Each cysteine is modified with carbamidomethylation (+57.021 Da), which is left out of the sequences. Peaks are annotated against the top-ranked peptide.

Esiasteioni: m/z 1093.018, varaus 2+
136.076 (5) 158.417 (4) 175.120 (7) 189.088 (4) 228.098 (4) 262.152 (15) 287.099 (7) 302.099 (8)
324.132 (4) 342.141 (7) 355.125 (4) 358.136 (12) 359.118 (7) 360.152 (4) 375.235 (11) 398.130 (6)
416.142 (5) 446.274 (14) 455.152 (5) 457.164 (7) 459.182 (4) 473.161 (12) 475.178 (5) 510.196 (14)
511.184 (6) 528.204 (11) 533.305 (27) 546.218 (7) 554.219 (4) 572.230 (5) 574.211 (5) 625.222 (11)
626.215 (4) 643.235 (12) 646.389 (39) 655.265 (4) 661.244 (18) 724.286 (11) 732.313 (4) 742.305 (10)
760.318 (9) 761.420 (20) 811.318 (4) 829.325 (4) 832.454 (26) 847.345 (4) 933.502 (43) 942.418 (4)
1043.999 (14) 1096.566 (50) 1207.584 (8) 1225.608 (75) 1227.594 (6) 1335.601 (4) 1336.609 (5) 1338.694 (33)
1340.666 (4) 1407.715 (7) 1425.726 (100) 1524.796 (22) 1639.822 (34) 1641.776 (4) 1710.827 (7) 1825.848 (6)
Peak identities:
175.120: y1
262.152: y2
375.235: y3
446.274: y4
533.305: y5
646.389: y6
761.420: y7
832.454: y8
933.502: y9
1096.566: y10
1225.608: y11
1338.694: y12
1425.726: y13
1524.796: y14
1639.822: y15
189.088: b2
360.152: b5
475.178: b6
546.218: b7
661.244: b8
760.318: b9
847.345: b10
1407.715: y13-H2O
228.098: b3-H2O
342.141: b5-H2O
457.164: b6-H2O
528.204: b7-H2O
643.235: b8-H2O
742.305: b9-H2O
942.418: b11-H2O
732.313: a9
287.099: int. GGGN[+0.9840]
302.099: int. N[+0.9840]AD
359.118: int. GN[+0.9840]AD
136.076: immonium Y
Top hit: STGGGN[+0.9840]ADVSIEYTADLSALSR (0.99)
PTMs: deamidation on N6 | Theoretical neutral mass: 2184.0182 Da | Intensity explained: 78% | Bonds covered: 18 of 21 | From protein: Paramyosin (A0A2P0XJ16) | Position in protein: 16-37 | Precursor neutral mass: 2184.021 Da | Order not fixed by the main ion series: S1-T2

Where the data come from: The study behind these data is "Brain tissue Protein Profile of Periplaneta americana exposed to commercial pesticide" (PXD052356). The analysed material came from Periplaneta americana. Conditions of this sample: material: brain tissue; treatment: commercial pesticide (Laxman Rekha). enzyme=trypsin. Fragment spectra were generated by HCD and measured on Q Exactive.